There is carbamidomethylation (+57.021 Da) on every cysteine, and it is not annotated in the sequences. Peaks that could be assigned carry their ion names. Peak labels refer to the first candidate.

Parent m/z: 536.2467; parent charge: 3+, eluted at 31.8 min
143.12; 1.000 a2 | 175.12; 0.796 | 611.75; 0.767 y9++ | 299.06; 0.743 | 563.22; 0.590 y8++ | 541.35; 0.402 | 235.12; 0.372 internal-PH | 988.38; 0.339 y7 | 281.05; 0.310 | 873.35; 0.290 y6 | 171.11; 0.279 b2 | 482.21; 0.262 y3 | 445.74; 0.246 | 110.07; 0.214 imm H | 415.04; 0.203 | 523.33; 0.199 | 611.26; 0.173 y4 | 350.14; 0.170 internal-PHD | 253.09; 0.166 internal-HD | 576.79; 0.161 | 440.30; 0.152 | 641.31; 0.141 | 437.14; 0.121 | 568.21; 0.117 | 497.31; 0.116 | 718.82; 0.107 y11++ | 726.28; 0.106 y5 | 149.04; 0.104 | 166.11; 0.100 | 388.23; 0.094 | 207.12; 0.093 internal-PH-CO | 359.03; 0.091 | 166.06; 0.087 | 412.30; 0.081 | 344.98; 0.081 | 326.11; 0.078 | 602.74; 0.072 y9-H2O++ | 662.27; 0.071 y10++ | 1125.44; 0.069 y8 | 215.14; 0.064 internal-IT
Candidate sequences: {"AVITPHDFDECRF": "confident, 99%"}
Modified residues: only the fixed ones
Theoretical neutral mass: 1605.7246 Da
Bonds covered: 9 of 12
Species: Homo sapiens

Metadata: Sampled organism(s): Homo sapiens. Dissociation method: HCD.